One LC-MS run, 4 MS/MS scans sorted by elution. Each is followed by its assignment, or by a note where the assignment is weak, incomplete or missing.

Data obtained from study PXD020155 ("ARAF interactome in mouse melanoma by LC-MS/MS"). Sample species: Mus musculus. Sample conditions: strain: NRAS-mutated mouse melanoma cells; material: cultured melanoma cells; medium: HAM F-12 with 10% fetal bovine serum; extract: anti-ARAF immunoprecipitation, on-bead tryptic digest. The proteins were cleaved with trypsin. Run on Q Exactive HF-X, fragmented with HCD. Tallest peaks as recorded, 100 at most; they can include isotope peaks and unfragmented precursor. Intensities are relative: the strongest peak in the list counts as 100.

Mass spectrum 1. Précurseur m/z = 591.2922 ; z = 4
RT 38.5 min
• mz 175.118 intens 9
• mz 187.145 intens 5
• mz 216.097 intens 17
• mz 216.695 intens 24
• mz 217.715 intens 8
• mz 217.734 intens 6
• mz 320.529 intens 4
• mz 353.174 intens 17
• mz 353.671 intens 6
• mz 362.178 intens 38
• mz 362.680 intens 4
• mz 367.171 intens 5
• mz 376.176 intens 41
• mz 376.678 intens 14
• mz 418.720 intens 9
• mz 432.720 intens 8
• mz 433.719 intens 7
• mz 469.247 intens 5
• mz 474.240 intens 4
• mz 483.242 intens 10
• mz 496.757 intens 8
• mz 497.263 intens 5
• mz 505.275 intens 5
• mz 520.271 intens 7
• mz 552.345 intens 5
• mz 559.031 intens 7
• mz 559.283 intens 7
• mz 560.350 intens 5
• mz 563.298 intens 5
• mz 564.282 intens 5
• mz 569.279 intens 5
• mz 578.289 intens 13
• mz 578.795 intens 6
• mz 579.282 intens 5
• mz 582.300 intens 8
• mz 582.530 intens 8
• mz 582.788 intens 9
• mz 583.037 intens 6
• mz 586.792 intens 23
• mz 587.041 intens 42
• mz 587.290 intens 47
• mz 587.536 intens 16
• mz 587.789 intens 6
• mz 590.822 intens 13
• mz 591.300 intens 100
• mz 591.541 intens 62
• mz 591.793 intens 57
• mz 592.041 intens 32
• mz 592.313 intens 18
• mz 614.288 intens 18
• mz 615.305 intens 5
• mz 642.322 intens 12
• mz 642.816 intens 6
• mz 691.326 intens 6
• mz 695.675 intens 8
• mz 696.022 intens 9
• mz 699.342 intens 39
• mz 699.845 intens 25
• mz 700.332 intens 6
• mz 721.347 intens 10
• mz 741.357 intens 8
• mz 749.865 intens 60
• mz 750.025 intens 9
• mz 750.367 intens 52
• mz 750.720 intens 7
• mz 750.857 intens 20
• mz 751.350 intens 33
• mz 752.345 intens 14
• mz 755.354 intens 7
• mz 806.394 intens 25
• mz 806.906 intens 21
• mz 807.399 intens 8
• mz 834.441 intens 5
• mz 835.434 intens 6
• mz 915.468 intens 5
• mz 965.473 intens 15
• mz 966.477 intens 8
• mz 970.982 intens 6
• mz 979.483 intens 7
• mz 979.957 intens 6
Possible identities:
1. EERQAHLTNQYMQR(me)MASVR | very likely
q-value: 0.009
Residues whose order the peaks leave open: E2-A5, M12-R14, M15-V18
What each peak is: 175.12 y1; 216.10 int TN; 367.17 b6-18^2; 376.18 b6^2; 376.68 b6^2 isotope; 432.72 b7^2; 474.24 b8-18^2; 483.24 b8^2; 496.76 y8^2; 559.03 y18^4; 559.28 y18^4 isotope; 563.30 y5; 569.28 y9-18^2; 578.29 y9^2; 578.80 y9^2 isotope; 586.79 parent-18^4; 587.04 parent-17^4; 587.29 parent-17^4 isotope; 587.54 parent-17^4 2nd isotope; 587.79 parent-17^4 3rd isotope; 614.29 b5; 642.32 y10^2; 699.34 y11^2; 699.85 y11^2 isotope; 741.36 y12-17^2; 749.87 y12^2; 750.37 y12^2 isotope; 751.35 b6; 806.39 y13^2; 965.47 b8; 966.48 b8 isotope

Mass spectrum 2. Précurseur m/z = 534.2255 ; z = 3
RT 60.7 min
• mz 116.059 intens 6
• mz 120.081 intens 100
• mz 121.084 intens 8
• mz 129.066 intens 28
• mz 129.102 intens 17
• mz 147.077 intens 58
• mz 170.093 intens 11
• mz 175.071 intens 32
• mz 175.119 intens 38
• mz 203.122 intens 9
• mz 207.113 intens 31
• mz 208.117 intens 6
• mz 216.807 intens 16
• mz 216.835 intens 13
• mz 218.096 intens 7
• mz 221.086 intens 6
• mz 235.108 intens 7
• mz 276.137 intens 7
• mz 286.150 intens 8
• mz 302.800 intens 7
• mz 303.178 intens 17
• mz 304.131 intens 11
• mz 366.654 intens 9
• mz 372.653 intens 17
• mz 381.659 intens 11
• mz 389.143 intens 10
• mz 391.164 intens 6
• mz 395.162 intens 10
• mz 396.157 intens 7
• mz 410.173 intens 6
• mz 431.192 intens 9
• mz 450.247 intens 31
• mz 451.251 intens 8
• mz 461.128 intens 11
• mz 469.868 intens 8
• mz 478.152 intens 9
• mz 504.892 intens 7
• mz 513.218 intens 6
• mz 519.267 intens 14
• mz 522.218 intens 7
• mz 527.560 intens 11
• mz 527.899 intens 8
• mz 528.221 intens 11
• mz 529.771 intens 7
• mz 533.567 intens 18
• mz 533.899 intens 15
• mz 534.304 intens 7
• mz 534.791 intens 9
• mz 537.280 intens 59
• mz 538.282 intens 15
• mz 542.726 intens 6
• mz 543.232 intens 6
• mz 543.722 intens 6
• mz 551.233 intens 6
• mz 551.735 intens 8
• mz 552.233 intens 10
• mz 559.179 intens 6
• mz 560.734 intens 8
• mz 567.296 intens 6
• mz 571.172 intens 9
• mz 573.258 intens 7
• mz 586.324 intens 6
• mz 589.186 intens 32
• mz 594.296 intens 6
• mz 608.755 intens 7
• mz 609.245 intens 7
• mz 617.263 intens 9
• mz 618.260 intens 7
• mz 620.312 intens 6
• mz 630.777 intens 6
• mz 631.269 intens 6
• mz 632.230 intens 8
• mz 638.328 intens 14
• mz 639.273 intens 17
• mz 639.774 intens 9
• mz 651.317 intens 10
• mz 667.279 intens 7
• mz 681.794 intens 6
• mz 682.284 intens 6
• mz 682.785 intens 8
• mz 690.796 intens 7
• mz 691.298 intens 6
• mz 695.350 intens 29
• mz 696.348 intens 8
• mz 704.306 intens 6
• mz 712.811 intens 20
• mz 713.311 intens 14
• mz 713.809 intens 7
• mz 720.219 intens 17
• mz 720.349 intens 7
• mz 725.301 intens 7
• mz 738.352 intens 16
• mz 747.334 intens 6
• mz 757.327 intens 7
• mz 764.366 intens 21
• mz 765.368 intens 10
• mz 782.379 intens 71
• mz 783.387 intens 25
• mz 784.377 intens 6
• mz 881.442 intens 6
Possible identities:
1. SSFDQMVSGTSFQR and an aluminium ion in place of three protons (+23.958 Da), position not fixed by the fragments | very likely
What each peak is: 120.08 Imm-F; 121.08 Imm-F isotope; 147.08 a2; 175.07 b2; 175.12 y1; 207.11 int SF-28; 208.12 int SF-28 isotope; 235.11 int SF; 276.14 int FQ; 286.15 y2-17; 303.18 y2; 304.13 b3-18; 450.25 y3; 451.25 y3 isotope; 461.13 b4; 519.27 y4-18; 528.22 parent-18^3; 537.28 y4; 538.28 y4 isotope; 571.17 b5-18; 589.19 b5; 620.31 y5-18; 631.27 y11-18^2; 638.33 y5; 695.35 y6; 696.35 y6 isotope; 720.22 b6; 757.33 y13^2; 764.37 y7-18; 765.37 y7-18 isotope; 782.38 y7; 783.39 y7 isotope; 881.44 y8

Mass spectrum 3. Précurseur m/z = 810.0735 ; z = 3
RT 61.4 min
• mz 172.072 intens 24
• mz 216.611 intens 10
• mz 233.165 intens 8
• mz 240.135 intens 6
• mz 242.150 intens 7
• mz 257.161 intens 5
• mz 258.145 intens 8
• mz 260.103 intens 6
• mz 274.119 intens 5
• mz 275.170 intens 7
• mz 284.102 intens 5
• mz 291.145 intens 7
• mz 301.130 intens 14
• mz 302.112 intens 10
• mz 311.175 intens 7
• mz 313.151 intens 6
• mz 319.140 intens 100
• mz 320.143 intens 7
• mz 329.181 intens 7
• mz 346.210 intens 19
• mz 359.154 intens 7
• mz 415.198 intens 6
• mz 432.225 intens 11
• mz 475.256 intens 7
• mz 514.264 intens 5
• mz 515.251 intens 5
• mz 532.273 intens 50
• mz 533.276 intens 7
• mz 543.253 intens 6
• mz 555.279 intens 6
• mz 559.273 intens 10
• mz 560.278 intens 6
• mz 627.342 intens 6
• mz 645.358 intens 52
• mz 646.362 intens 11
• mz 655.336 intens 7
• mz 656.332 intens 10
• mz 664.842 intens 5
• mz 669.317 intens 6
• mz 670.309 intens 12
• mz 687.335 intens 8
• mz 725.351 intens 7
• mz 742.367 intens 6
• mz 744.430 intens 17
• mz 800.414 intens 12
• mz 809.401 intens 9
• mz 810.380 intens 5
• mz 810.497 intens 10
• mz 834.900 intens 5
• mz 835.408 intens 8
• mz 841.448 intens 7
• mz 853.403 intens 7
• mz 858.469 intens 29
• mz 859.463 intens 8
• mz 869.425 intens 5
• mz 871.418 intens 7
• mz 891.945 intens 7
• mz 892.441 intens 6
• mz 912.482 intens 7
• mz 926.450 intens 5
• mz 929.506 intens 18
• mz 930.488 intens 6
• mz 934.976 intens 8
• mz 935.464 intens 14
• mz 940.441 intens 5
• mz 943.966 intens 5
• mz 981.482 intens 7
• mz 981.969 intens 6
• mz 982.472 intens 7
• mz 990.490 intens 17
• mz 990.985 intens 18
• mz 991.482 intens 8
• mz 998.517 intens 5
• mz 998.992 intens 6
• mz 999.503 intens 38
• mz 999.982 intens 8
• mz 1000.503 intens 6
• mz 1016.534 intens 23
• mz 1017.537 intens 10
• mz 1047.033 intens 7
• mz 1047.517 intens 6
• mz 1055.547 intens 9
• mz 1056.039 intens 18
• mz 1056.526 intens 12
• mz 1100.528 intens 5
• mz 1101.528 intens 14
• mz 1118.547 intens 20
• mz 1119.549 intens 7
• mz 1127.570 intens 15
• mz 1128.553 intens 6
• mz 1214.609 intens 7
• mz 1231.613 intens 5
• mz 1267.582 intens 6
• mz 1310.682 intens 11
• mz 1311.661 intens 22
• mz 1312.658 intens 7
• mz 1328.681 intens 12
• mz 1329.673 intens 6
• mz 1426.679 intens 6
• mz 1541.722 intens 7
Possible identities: unassigned

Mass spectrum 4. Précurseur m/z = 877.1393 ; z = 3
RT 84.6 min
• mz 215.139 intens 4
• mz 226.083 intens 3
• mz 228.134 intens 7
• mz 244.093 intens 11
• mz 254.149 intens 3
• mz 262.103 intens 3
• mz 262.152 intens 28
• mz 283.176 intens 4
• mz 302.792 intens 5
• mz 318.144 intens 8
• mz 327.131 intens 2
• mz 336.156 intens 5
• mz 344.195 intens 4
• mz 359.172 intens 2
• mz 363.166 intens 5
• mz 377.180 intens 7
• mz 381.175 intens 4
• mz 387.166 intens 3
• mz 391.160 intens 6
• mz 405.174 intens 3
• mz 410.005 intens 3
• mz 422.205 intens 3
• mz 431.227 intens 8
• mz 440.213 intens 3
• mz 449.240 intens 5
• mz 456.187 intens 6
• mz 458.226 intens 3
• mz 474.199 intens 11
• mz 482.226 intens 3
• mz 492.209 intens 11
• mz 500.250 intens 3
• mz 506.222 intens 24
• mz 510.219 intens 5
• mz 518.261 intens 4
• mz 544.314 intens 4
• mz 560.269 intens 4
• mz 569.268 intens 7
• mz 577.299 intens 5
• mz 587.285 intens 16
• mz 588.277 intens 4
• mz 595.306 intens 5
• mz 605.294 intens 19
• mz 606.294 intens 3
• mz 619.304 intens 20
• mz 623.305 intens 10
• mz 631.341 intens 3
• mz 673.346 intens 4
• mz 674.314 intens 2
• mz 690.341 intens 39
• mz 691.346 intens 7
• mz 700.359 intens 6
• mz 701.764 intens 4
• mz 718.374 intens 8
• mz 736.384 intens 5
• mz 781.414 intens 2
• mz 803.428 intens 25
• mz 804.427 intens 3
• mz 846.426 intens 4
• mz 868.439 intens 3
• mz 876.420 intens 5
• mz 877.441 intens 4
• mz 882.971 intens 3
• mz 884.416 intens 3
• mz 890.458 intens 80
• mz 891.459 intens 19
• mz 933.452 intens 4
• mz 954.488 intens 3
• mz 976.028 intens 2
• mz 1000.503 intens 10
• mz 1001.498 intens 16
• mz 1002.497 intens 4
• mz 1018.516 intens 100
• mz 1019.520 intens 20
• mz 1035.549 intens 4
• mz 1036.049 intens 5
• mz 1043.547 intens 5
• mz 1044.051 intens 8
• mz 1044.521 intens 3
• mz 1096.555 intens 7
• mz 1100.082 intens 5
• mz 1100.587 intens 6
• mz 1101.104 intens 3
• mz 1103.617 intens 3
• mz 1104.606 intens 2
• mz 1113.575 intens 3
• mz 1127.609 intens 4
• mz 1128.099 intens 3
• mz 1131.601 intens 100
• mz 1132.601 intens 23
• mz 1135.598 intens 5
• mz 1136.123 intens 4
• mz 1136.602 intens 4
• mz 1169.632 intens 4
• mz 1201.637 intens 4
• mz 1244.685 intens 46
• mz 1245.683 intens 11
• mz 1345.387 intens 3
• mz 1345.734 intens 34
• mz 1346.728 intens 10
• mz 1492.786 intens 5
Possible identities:
1. RHVTSHRSSSFTLLQSLAIEDSR with an M+2 precursor | very likely
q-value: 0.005
Residues whose order the peaks leave open: R1-H6, R7-S10, S22-R23
What each peak is: 215.14 int TL; 244.09 int SSS-18; 262.10 int SSS; 262.15 y2; 318.14 int SFT-18; 336.16 int SFT; 359.17 y3-18; 377.18 y3; 449.24 int SFTL; 506.22 y4; 619.30 y5; 690.34 y6; 691.35 y6 isotope; 700.36 b6-18; 718.37 b6; 781.41 y14-18^2; 803.43 y7; 804.43 y7 isotope; 868.44 y16-18^2; 890.46 y8; 891.46 y8 isotope; 1000.50 y9-18; 1001.50 y9-17; 1002.50 y9-17 isotope; 1018.52 y9; 1019.52 y9 isotope; 1131.60 y10; 1132.60 y10 isotope; 1244.69 y11; 1245.68 y11 isotope; 1345.73 y12; 1346.73 y12 isotope; 1492.79 y13